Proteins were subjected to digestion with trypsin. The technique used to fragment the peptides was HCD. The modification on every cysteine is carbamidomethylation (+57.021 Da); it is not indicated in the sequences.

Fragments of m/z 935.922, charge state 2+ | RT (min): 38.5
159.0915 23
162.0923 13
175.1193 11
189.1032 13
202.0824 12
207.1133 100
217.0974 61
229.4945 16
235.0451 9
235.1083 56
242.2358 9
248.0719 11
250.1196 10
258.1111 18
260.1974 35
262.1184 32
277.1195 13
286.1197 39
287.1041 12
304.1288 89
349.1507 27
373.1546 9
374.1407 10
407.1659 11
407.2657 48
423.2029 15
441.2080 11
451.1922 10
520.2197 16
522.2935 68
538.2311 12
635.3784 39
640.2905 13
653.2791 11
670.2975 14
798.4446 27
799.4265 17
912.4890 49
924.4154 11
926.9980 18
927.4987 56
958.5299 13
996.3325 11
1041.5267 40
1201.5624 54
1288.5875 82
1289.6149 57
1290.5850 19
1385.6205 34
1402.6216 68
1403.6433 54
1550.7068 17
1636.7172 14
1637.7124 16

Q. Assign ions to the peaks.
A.
- y2, 260.1974
- y3, 407.2657
- y4, 522.2935
- y5, 635.3784
- y6, 798.4446
- y7, 912.4890
- y8, 1041.5267
- y9, 1201.5624
- y10, 1288.5875
- y11, 1402.6216
- y13, 1636.7172
- b2, 235.1083
- y11-NH3, 1385.6205
- b2-H2O, 217.0974
- b3-H2O, 304.1288
- b4-H2O, 451.1922
- a2, 207.1133
- internal-NS, 202.0824
- internal-SC, 248.0719
- internal-FN, 262.1184
- internal-SFN, 349.1507
- y13 isotope, 1637.7124

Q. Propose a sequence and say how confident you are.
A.
1) FSSFNSCENYLDFLK (confident, 99%)